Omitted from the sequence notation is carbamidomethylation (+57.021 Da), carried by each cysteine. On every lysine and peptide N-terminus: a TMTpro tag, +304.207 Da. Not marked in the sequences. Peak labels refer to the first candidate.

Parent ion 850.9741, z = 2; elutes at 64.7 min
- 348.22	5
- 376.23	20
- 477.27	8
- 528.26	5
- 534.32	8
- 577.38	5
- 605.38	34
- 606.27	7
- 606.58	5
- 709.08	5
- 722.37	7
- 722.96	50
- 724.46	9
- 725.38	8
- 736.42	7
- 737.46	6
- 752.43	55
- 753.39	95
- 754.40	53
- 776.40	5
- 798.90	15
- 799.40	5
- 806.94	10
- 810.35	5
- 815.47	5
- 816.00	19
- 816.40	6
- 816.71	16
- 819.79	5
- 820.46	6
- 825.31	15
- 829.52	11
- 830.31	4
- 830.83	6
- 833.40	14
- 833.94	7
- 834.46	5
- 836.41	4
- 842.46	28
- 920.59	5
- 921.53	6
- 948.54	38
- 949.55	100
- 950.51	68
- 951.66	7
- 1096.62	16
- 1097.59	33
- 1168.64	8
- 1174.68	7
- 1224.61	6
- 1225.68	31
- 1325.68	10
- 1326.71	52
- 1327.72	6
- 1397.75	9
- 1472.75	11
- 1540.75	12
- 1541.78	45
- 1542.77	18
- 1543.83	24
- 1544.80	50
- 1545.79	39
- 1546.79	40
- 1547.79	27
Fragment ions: 528.26 = y6, 753.39 = y9 +PGA, 949.55 = y11 +PV, 1096.62 = y12 +F, 1224.61 = y14 +GA, 1325.68 = y15 +T, 376.23 = b1 +A, 477.27 = b2 +T, 534.32 = b3 +G, 605.38 = b4 +A, 752.43 = b5 +F, 948.54 = b7 +PV, 722.37 = b13^2, 1540.75 = b14 +P, 806.94 = b15^2 +A, 736.42 = y9-NH3, 348.22 = a1, 577.38 = a4, 724.46 = a5, 920.59 = a7, 606.27 = b4 13C, 754.40 = y9 13C, 950.51 = y11 13C
Possible peptides: {"ATGAFPVPGAGGRPAA": "very strong"}
Modified residues: only the fixed ones | Chemical formula: C70[13C]7H122N20[15N]2O21 | Precursor error: +0.4 ppm | Explained intensity: 47% | Backbone bonds with an ion: 10 of 15 | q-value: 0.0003

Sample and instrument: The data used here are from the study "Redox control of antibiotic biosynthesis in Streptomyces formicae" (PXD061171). Sample organism: Streptomyces formicae. The sample: material: whole-cell biomass; medium: SFM agar; time: 5 days growth. The digestion used trypsin. The measurements used Orbitrap Eclipse as the mass spectrometer and CID for fragmentation. Low-resolution MS/MS; allow 0.5 m/z on fragment masses.